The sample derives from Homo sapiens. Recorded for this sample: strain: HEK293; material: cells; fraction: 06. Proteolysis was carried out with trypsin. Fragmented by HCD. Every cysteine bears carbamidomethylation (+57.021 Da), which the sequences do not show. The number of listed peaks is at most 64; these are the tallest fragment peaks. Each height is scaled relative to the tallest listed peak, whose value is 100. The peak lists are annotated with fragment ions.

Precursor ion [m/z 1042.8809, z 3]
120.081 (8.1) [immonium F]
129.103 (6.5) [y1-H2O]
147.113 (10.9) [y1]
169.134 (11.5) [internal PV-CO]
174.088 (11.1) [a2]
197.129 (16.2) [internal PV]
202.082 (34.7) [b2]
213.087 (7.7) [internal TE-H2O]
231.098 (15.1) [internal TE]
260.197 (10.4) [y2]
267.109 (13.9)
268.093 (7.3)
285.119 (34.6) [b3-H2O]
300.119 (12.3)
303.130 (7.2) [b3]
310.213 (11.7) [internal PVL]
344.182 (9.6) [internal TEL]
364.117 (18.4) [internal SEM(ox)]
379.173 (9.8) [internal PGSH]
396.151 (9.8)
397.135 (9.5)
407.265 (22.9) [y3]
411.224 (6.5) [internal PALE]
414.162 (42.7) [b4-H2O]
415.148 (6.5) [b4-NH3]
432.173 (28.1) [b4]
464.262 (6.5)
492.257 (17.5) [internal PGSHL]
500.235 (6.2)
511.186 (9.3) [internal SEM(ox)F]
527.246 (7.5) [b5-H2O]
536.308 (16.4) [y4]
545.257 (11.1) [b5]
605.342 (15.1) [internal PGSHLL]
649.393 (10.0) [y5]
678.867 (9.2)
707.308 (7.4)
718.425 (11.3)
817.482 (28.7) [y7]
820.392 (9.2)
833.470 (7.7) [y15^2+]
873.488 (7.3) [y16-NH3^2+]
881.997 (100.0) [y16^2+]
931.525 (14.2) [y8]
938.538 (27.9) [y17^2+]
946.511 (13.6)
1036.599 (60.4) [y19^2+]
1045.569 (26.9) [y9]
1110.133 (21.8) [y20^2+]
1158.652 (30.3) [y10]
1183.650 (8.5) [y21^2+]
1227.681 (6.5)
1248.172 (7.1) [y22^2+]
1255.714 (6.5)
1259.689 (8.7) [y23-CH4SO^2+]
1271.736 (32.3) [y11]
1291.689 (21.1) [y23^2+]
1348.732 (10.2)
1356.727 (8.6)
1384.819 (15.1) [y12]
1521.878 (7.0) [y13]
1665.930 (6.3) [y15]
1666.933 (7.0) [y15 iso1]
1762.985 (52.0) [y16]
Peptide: NSTELSEM(ox)FPVLPGSHLLLNNPALEFIK (0.99)
Modifications: oxidation on M8
Molecular formula: C142H224N34O43S
Precursor mass error: +3.2 ppm
Intensity explained: 86%
Cleavages seen: 23 of 27